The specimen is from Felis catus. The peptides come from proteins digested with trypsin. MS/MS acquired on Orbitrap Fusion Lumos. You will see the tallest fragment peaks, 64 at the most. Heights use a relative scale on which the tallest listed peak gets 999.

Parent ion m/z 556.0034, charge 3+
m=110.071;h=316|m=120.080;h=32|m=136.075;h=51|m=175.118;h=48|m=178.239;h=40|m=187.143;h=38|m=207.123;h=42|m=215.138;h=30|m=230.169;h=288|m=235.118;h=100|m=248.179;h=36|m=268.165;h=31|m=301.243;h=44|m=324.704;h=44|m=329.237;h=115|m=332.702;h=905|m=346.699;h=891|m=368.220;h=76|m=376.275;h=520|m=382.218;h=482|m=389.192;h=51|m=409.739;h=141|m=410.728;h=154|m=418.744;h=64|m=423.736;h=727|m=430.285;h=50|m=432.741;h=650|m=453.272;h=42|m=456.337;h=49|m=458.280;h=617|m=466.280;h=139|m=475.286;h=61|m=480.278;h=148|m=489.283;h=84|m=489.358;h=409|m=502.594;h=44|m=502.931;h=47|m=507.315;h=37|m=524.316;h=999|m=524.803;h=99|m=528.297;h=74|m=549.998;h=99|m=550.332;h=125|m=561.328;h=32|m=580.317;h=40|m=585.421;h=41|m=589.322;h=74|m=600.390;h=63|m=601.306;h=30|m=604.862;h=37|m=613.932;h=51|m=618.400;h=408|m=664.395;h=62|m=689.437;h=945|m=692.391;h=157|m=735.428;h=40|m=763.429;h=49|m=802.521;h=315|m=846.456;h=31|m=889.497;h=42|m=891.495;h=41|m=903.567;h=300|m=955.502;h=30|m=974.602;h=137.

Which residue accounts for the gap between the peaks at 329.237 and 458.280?
gap=129.043; residue=glutamate (E); residue mass=129.043

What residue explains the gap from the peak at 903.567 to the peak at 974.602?
Difference 71.035, in line with alanine (A) (residue mass 71.037).

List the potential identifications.
1. (tmt)-VEPHATIAEIK(tmt) (0.99)

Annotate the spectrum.
376.275 y1, 489.358 y2, 618.400 y3, 689.437 y4, 802.521 y5, 903.567 y6, 974.602 y7, 604.862 y9++, 329.237 b1, 458.280 b2, 692.391 b4, 346.699 b4++, 763.429 b5, 382.218 b5++, 432.741 b6++, 489.283 b7++, 524.803 b8++, 589.322 b9++, 600.390 y3-H2O, 423.736 b6-H2O++, 480.278 b7-H2O++, 580.317 b9-H2O++, 301.243 a1, 430.285 a2, 664.395 a4, 735.428 a5, 549.998 precursor-H2O+++, 187.143 TI-CO internal, 207.123 PH-CO internal, 215.138 TI internal, 235.118 PH internal, 110.071 immonium H, 230.169 whole tag, 550.332 precursor-H2O+++ iso1

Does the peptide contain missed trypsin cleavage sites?
No missed sites.

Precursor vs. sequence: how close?
Taking 556.0028 as the calculated m/z, the error equals +1.0 ppm.